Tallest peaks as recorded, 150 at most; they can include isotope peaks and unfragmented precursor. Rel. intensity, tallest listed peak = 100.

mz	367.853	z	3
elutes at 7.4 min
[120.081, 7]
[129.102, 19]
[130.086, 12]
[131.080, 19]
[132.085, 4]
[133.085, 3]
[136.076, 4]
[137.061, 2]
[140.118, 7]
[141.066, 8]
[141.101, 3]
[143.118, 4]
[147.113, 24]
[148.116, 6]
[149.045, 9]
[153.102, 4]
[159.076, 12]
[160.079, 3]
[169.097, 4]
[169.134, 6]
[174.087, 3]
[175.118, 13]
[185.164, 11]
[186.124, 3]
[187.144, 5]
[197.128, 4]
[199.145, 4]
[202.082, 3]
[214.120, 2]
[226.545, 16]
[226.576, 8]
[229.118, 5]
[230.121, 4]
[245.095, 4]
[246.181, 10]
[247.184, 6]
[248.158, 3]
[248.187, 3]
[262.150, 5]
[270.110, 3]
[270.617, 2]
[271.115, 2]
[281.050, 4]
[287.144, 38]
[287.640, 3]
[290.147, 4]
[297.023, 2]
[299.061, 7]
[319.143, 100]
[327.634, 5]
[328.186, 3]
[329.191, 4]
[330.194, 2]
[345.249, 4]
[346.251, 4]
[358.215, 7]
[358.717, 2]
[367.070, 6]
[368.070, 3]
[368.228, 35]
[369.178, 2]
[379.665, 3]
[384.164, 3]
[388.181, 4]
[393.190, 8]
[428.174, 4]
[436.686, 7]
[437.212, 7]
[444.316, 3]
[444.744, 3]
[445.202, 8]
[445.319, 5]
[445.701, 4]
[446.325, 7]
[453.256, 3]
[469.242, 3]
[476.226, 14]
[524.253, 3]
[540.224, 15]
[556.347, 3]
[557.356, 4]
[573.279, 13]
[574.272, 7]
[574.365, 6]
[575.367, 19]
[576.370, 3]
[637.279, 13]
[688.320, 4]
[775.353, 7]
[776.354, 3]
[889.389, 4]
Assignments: 175.118 = y1, 290.147 = y2, 437.212 = y3, 574.272 = y4, 287.640 = y4^2+, 688.320 = y5, 775.353 = y6, 388.181 = y6^2+, 889.389 = y7, 445.202 = y7^2+, 137.061 = y2-NH3^2+, 379.665 = y6-NH3^2+, 436.686 = y7-NH3^2+, 185.164 = a2, 120.081 = F immonium, 445.701 = y7^2+ isotope, 776.354 = y6 isotope
Candidates:
1) IVNSNHFDR: 90%
Modified residues: none | Chemical formula: C47H72N16O15 | Calculated monoisotopic mass: 1100.5363 Da | Matched intensity: 14% | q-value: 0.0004 | Precursor neutral mass: 1100.537 Da | Residues the ladder does not order: I1-V2

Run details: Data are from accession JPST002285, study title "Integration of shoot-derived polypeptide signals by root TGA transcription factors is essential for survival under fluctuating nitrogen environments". Origin (species): Arabidopsis thaliana. The protease here was trypsin. Instrument used: Orbitrap Exploris 480. Fragmentation used: HCD.